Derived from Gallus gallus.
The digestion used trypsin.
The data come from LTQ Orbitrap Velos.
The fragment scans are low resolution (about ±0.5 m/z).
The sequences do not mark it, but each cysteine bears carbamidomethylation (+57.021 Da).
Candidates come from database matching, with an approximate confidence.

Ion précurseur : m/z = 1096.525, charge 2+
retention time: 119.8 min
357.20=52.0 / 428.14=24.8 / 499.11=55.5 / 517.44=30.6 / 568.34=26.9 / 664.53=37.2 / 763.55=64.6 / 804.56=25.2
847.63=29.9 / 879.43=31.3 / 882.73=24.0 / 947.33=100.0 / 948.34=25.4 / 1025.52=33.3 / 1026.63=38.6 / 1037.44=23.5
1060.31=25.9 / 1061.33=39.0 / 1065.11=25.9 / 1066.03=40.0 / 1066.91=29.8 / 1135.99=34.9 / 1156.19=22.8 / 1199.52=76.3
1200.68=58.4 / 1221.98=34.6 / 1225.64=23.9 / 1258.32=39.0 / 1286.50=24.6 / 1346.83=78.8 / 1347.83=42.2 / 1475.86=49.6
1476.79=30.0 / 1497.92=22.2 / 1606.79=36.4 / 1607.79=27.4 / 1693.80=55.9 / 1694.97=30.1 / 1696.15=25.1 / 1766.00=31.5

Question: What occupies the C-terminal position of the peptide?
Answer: K = lysine.

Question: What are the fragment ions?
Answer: 517.44 is y4, 664.53 is y5 +F, 1199.52 is y9, 1346.83 is y10 +F, 1475.86 is y11 +E, 1606.79 is y12 +M, 1693.80 is y13 +S, 847.63 is y13 2+, 882.73 is y14 2+ +A, 947.33 is y16 2+ +GA, 357.20 is b4, 428.14 is b5 +A, 499.11 is b6 +A, 568.34 is b7-H2O, 1200.68 is y9 iso1, 1347.83 is y10 iso1, 1476.79 is y11 iso1, 1607.79 is y12 iso1, 1694.97 is y13 iso1

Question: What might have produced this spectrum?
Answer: [Acetyl]-GSIGAASMEFCFDIFKELK
ID confidence: 99%
Other candidates: -

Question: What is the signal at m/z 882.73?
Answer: Identity of m/z 882.73: y14 2+ - the last 14 residues (ASMEFCFDIFKELK), charge 2+.

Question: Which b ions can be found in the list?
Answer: b4, b5 and b6.